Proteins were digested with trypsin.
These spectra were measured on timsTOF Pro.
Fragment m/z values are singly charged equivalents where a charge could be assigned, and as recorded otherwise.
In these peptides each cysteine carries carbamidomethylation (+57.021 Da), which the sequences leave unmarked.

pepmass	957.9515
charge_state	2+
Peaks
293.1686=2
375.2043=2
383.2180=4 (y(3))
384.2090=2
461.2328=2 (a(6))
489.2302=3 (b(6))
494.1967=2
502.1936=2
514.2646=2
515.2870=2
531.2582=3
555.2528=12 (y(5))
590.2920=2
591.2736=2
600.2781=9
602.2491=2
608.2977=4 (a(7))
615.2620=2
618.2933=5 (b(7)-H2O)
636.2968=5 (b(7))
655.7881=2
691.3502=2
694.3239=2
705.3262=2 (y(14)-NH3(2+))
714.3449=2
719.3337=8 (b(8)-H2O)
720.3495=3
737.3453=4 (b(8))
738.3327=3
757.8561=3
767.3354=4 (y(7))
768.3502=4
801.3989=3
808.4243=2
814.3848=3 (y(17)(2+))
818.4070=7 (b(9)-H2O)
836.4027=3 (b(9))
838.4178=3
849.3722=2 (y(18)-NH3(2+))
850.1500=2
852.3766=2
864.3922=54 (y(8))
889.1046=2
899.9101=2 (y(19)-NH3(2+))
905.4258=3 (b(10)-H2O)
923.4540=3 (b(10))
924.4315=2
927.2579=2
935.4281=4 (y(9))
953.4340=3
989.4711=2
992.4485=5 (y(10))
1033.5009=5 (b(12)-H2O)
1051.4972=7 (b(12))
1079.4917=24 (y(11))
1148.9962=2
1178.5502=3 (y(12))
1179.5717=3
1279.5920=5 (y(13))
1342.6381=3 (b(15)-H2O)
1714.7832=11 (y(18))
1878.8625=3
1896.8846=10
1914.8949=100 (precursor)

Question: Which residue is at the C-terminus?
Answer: R, that is, arginine.

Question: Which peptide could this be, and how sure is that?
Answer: VTSGGSFTVSGAPPDGDHAR - 0.99

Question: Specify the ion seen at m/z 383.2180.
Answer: The peak at m/z 383.2180 is assigned to y(3), which represents the last 3 residues (HAR), charge 1+.